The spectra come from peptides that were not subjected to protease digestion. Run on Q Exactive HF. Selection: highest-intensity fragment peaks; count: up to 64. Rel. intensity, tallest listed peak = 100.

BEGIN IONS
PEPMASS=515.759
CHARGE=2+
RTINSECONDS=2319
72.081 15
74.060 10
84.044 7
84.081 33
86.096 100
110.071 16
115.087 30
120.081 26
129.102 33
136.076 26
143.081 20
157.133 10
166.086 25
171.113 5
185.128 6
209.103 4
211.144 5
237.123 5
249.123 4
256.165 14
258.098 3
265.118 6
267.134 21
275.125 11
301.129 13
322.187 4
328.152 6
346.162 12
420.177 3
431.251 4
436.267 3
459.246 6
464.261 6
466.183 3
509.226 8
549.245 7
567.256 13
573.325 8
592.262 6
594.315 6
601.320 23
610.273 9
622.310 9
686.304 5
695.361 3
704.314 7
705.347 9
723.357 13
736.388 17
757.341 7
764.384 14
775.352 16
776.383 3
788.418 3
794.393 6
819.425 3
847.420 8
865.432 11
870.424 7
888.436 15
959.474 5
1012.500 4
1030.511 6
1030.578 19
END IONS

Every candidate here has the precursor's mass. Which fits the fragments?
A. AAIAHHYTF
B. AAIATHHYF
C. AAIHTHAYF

AAIAHHYTF, listed as A. In terms of matched b and y ions, the counts are 13 for A, 8 for B and 7 for C.

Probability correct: 99%
Peak identities: imm(T) 74.060, imm(L/I) 86.096, imm(H) 110.071, a2 115.087, imm(F) 120.081, imm(Y) 136.076, b2 143.081, internal AI-CO 157.133, y1 166.086, internal AI 185.128, internal AH 209.103, internal YT-CO 237.123, y2-H2O 249.123, b3 256.165, internal YT 265.118, y2 267.134, y4-H2O^2+ 275.125, internal HY 301.129, internal IAH 322.187, internal AHH 346.162, a5 436.267, internal IAHH 459.246, b5 464.261, internal AHHY 509.226, y4-H2O 549.245, y4 567.256, a6 573.325, b6 601.320, y5-H2O 686.304, y5 704.314, a7 736.388, y6-H2O 757.341, b7 764.384, y6 775.352, b8-H2O 847.420, b8 865.432, y7-H2O 870.424, y7 888.436, y8 959.474, prec 1030.511